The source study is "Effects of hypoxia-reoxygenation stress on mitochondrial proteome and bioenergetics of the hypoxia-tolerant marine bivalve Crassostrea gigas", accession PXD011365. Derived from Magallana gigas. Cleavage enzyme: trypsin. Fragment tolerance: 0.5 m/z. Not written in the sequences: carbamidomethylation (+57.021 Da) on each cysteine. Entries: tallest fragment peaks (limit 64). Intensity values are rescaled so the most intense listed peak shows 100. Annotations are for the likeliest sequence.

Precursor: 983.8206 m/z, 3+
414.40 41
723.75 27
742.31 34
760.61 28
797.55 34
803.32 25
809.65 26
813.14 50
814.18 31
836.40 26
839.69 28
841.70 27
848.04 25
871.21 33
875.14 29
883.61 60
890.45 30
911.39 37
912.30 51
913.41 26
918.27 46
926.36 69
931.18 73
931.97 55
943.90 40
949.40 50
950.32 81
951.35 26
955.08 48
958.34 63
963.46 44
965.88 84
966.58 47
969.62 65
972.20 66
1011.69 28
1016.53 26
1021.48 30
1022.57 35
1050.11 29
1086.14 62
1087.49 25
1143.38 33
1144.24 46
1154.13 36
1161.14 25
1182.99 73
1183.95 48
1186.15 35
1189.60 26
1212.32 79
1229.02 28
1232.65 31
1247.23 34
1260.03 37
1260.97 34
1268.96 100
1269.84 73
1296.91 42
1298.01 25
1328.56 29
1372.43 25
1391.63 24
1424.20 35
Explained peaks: y4 (414.40) | y16 2+ (883.61) | y21 2+ (1154.13) | y22 2+ +G (1182.99) | y27 3+ (950.32) | b22 2+ (1143.38) | b23 2+ +H (1212.32) | b24 2+ +I (1268.96) | y9-H2O (1011.69) | b10-H2O (890.45) | b16-H2O 2+ (803.32) | b11 or y18 2+ (1021.48)
Hits:
1) TPCGAVGHGALYHSQSPEAFFAHIPGIK, probable
PTMs: only the fixed ones
Monoisotopic mass: 2948.4392 Da
Backbone bonds with an ion: 7 of 27
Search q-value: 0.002
Order not shown by the fragments: P2-V6, H8-Y12, H13-A22, P25-K28